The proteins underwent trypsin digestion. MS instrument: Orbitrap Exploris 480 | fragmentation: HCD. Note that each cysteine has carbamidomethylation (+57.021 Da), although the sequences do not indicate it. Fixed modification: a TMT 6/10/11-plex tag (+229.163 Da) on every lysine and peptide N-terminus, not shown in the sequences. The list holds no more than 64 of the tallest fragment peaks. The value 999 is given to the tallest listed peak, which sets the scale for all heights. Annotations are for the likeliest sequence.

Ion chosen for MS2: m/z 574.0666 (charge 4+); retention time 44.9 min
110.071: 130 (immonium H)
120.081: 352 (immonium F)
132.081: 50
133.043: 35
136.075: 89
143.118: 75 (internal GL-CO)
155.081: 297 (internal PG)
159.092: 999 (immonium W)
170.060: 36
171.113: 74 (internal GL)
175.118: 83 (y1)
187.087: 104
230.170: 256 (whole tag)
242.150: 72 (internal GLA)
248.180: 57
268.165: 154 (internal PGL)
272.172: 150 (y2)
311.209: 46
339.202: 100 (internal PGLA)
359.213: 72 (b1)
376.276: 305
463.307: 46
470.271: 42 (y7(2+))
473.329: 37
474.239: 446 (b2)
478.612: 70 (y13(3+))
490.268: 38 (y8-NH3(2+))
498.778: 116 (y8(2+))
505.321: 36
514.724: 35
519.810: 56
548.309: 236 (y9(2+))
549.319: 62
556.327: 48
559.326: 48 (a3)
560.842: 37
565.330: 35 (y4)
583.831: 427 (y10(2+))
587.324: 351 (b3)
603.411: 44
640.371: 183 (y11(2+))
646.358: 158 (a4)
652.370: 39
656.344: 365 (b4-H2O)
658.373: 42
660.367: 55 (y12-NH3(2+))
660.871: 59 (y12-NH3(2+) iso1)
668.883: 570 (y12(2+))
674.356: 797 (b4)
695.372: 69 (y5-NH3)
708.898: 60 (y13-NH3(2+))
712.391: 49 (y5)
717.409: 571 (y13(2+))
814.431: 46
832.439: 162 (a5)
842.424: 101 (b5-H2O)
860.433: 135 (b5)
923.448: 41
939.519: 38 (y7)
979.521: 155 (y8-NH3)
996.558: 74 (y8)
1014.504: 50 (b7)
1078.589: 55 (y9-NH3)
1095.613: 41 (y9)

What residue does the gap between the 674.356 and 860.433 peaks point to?
The observed gap, 186.077, agrees with the residue mass of tryptophan (W), 186.079.

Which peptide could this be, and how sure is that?
EDLSWPGLAVGNLFHRPR (confident)